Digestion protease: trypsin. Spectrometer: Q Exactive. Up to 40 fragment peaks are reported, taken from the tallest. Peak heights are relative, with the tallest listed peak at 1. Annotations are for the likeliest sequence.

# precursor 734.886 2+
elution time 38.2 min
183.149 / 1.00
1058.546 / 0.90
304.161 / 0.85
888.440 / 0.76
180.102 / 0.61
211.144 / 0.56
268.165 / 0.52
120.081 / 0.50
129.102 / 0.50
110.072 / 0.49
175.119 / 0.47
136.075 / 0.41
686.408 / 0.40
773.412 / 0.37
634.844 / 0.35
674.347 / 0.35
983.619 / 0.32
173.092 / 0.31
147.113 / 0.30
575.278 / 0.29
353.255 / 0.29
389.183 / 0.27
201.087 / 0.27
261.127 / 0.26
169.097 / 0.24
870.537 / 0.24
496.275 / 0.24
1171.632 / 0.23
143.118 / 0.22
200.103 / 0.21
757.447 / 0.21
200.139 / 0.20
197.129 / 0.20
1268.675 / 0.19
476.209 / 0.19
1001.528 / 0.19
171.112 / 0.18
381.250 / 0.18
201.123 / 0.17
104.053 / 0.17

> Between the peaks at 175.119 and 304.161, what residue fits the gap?
Between the peaks lies a gap of 129.042, matching glutamate (E), for which the residue mass is 129.043.

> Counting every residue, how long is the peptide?
Residues: 14.

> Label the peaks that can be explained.
y1 +R	175.119
y2 +E	304.161
y4 +GD	476.209
y5 +V	575.278
y6 +V	674.347
y7 +V	773.412
y8 +D	888.440
y9 +I	1001.528
y10 +G	1058.546
y11 +L	1171.632
y12 +P	1268.675
y12++	634.844
b2 +AE	201.087
a2	173.092
int(PLG)	268.165
int(PLGI)	381.250
int(PLGID)	496.275

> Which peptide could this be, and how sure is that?
AEPLGIDVVVGDER
Conf.: secure, 99%
Also possible: none in contention

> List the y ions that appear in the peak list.
y1, y2, y4, y5, y6, y7, y8, y9, y10, y11 and y12.

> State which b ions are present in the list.
b2.